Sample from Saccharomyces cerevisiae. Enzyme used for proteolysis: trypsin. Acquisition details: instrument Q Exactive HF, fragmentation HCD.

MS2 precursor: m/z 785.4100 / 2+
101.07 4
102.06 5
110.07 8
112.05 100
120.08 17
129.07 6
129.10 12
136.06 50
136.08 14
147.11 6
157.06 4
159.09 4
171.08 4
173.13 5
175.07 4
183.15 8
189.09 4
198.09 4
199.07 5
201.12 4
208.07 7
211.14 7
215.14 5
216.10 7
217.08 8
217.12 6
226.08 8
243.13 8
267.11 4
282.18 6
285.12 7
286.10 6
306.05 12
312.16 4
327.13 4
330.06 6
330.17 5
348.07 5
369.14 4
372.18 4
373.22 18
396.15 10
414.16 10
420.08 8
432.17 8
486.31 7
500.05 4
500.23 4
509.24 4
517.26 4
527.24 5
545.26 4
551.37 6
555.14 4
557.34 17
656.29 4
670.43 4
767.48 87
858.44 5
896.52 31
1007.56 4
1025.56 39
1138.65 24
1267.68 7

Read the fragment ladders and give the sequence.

The precursor is at m/z 785.4100, its charge is 2+, and its neutral mass is 1568.805 Da.

Reading the y ions from the C-terminus, with water plus a proton (19.018) as the start:
y2 217.12: +198.10 = a gap that fits P + T (order open)
y3 373.22: +156.10 = R
y4 486.31: +113.09 = L/I
y5 557.34: +71.03 = A
y6 670.43: +113.09 = L/I
y7 767.48: +97.05 = P
y8 896.52: +129.04 = E
y9 1025.56: +129.04 = E
y10 1138.65: +113.09 = L/I
y11 1267.68: +129.03 = E
Subtract the last y ion from the whole peptide (MH+): 302.13 = a gap that this step does not resolve

b-ion ladder, read starting at the N-terminus, from a single proton (1.007):
b? 129.07: +128.06 = a gap that fits Q, or A + G (order open)
b? 216.10: +87.03 = S
b? 432.17: +216.07 = a gap that fits D + T, or E + S (order open)
b? 545.26: +113.09 = L/I

Between the cleavages of b 216.10 and y 1267.68, by the precursor mass: 87.04 = S

From these steps alone: <128.06>SSELEEPLALR<198.10>. L is written for L/I.

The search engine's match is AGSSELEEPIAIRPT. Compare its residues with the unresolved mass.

AG accounts for the 128.06 gap (calc. 128.059).
PT accounts for the 198.10 gap (calc. 198.100).
The whole peptide comes to 1568.805 Da, against 1568.805 measured.

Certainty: confident, 99%
Matched peaks: a2 (101.07); y1-H2O (102.06); b2 (129.07); int(SS-H2O) (157.06); int(SS) (175.07); int(PI-CO) (183.15); int(SE-CO) (189.09); b3-H2O (198.09); int(SE-H2O) (199.07); int(PI) (211.14); int(EL-CO) (215.14); b3 (216.10); int(SE) (217.08); y2 (217.12); int(EL) (243.13); int(PIA) (282.18); b4-H2O (285.12); int(SEL-H2O) (312.16); int(SEL) (330.17); int(ELE) (372.18); y3 (373.22); b5 (432.17); y4 (486.31); a6 (517.26); b6-H2O (527.24); b6 (545.26); int(PIAIR) (551.37); y5 (557.34); b7-H2O (656.29); y6 (670.43); y7 (767.48); y8 (896.52); y9 (1025.56); y10 (1138.65); y11 (1267.68)